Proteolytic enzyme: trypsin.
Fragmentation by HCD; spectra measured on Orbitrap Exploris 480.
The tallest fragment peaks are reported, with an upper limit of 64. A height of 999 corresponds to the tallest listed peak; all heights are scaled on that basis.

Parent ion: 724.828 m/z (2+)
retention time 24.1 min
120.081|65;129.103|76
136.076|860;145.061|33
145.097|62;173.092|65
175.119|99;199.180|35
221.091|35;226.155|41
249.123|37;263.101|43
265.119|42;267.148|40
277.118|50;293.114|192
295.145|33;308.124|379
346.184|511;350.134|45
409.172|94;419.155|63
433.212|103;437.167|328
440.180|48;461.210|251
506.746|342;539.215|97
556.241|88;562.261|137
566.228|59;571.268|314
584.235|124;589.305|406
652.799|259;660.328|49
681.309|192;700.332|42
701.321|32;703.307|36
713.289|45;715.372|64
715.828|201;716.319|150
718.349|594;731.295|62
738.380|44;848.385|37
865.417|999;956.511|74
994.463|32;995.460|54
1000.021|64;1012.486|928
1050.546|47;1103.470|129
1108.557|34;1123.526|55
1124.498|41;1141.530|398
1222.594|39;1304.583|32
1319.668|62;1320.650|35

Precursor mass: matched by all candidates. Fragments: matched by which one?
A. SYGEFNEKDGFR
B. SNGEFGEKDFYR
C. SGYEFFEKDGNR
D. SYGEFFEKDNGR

Choice C, SGYEFFEKDGNR.

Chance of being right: 99%
Assigned peaks: 120.081 = imm(F); 136.076 = imm(Y); 145.061 = b2; 175.119 = y1; 221.091 = internal-GY; 249.123 = internal-EF-CO; 265.119 = internal-YE-CO; 267.148 = internal-FF-CO; 277.118 = internal-EF; 293.114 = internal-YE; 295.145 = internal-FF; 308.124 = b3; 346.184 = y3; 350.134 = internal-GYE; 409.172 = a4; 419.155 = b4-H2O; 433.212 = y7^2; 437.167 = b4; 440.180 = internal-YEF; 461.210 = y4; 506.746 = y8^2; 556.241 = a5; 562.261 = y9-H2O^2; 566.228 = b5-H2O; 571.268 = y9^2; 584.235 = b5; 589.305 = y5; 652.799 = y10^2; 681.309 = y11^2; 700.332 = y6-H2O; 701.321 = y6-NH3; 713.289 = b6-H2O; 715.828 = precursor-H2O^2; 716.319 = precursor-NH3^2; 718.349 = y6; 848.385 = y7-NH3; 865.417 = y7; 995.460 = y8-NH3; 1012.486 = y8; 1103.470 = b9; 1123.526 = y9-H2O; 1124.498 = y9-NH3; 1141.530 = y9; 1304.583 = y10